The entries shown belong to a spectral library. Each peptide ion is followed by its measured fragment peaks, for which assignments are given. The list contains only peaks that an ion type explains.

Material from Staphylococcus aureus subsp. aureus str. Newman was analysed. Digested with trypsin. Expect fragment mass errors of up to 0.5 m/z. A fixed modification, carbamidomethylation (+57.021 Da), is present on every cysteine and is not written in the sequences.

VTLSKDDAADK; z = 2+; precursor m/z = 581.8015
* 201.14 -> 0.041 [b2]
* 296.30 -> 0.086 [b3-H2O]
* 404.28 -> 0.188 [y4]
* 425.37 -> 0.083 [y8(2+)]
* 472.95 -> 0.082 [y9-H2O(2+)]
* 481.87 -> 0.604 [y9(2+)]
* 529.26 -> 0.299 [b5]
* 532.42 -> 0.583 [y10(2+)]
* 572.69 -> 1.000 [precursor-H2O(2+)]
* 634.33 -> 0.179 [y6]
* 635.36 -> 0.042 [y6 isotope]
* 644.50 -> 0.073 [b6]
* 741.39 -> 0.048 [b7-H2O]
* 759.36 -> 0.121 [b7]
* 760.43 -> 0.068 [b7 isotope]
* 762.40 -> 0.122 [y7]
* 763.39 -> 0.057 [y7 isotope]
* 812.52 -> 0.040 [b8-H2O]
* 849.47 -> 0.304 [y8]
* 850.50 -> 0.155 [y8 isotope]
* 901.55 -> 0.050 [b9]
* 962.57 -> 0.168 [y9]
* 963.59 -> 0.125 [y9 isotope]
* 1016.57 -> 0.099 [b10]
* 1017.49 -> 0.046 [b10 isotope]
Match confidence: secure, 99%

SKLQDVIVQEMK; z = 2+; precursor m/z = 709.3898
* 216.14 -> 0.092 [b2]
* 278.22 -> 0.089 [y2]
* 311.29 -> 0.105 [b3-H2O]
* 329.32 -> 0.124 [b3]
* 389.23 -> 0.091 [y3-H2O]
* 407.33 -> 0.086 [y3]
* 439.39 -> 0.038 [b4-H2O]
* 440.35 -> 0.108 [b4-NH3]
* 457.40 -> 0.061 [b4]
* 517.38 -> 0.087 [y4-H2O]
* 518.40 -> 0.107 [y4-NH3]
* 535.35 -> 0.293 [y4]
* 554.32 -> 0.054 [b5-H2O]
* 572.38 -> 0.271 [b5]
* 601.93 -> 0.056 [y10(2+)]
* 634.46 -> 0.437 [y5]
* 654.52 -> 0.083 [b6-NH3]
* 666.19 -> 0.141 [y11(2+)]
* 671.46 -> 0.182 [b6]
* 747.49 -> 0.556 [y6]
* 748.48 -> 0.095 [y6 isotope]
* 767.62 -> 0.030 [b7-NH3]
* 784.53 -> 0.247 [b7]
* 846.54 -> 0.655 [y7]
* 847.58 -> 0.094 [y7 isotope]
* 865.52 -> 0.050 [b8-H2O]
* 883.61 -> 0.298 [b8]
* 943.64 -> 0.031 [y8-H2O]
* 961.64 -> 0.759 [y8]
* 962.71 -> 0.089 [y8 isotope]
* 1011.71 -> 0.119 [b9]
* 1089.69 -> 0.731 [y9]
* 1090.66 -> 0.083 [y9 isotope]
* 1140.80 -> 0.318 [b10]
* 1141.66 -> 0.044 [b10 isotope]
* 1185.86 -> 0.047 [y10-NH3]
* 1202.77 -> 1.000 [y10]
* 1203.75 -> 0.111 [y10 isotope]
Match confidence: secure, 99%